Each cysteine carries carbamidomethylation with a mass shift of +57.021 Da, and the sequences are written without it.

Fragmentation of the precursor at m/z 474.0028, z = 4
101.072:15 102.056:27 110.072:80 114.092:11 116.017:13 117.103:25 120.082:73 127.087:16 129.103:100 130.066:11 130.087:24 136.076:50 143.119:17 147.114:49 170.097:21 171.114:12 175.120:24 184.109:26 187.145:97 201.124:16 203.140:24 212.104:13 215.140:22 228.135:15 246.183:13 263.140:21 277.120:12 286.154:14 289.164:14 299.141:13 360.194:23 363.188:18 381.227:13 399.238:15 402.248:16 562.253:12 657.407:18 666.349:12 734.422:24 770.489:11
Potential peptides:
* ERLPCSENHLALALNR - 90%
Mods: only the fixed ones
Intensity explained: 24%
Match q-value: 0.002
Taxon: Equus caballus
Measured neutral mass: 1891.982 Da
Cleavage: one end was not made by the enzyme
Residues whose order the peaks leave open: E1-R2, P4-H9, A11-A13
Interpreted peaks:
| m/z | ion |
|---|---|
| 110.072 | immonium H |
| 102.056 | a1+ |
| 175.120 | y1+ |
| 657.407 | y6+ |
| 402.248 | y3+ |
| 399.238 | b3+ |
| 286.154 | b2+ |
| 289.164 | y2+ |
| 381.227 | b3-H2O+ |
| 562.253 | b9++ |
| 770.489 | y7+ |

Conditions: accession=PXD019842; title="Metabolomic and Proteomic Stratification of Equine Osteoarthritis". The sample was taken from Equus caballus. Sample conditions: material: synovial fluid; extract: ProteoMiner depleted. Protease: trypsin. Instrument for these spectra: Q Exactive.